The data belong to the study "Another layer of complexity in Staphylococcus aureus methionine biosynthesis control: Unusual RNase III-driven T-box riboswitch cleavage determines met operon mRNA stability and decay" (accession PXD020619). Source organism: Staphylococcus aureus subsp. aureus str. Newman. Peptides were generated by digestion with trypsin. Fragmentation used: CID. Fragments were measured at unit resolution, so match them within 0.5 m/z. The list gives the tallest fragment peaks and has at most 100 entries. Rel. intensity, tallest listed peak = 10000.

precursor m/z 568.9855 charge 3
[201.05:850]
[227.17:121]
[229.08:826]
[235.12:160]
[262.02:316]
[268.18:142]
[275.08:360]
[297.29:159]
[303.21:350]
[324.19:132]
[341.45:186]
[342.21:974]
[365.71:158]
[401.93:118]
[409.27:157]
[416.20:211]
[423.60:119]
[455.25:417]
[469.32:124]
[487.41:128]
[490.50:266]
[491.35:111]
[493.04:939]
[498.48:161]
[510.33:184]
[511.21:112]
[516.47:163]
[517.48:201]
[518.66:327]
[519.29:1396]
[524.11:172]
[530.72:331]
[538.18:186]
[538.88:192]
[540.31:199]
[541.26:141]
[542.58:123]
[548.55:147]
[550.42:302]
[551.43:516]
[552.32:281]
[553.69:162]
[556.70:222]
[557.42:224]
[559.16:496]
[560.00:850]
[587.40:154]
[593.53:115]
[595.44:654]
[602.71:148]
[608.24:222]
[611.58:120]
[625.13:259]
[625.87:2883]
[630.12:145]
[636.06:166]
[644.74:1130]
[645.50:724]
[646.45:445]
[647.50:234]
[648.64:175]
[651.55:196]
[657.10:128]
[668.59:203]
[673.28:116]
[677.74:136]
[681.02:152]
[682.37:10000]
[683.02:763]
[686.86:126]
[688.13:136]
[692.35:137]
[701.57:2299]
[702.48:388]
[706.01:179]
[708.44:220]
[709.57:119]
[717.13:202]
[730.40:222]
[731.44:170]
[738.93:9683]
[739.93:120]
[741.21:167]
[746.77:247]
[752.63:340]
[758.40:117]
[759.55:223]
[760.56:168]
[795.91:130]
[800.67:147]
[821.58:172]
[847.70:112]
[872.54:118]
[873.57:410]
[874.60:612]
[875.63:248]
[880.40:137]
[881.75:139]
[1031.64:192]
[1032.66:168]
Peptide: DLILNVGYSHPVEIK(+8)
Confidence: 99%
Close rivals: none found
Mods: a heavy SILAC label on K15 | Chemical formula: C72[13C]6H125N17[15N]2O23 | Intensity explained: 57% | Backbone bonds with an ion: 6 of 14 | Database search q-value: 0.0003 | Protein match: Large ribosomal subunit protein uL6 (rplF, A6QJ77) | Residues: 102-116 | Precursor neutral mass: 1703.935 Da
Fragment matches: a(2) (201.05) | b(2) (229.08) | b(3) (342.21) | b(4) (455.25) | y(13)+++ (493.04) | y(9)++ (519.29) | b(10)++ (556.70) | y(10)-H2O++ (560.00) | y(11)++ (625.87) | y(12)++ (682.37) | y(6) (730.40) | y(13)++ (738.93)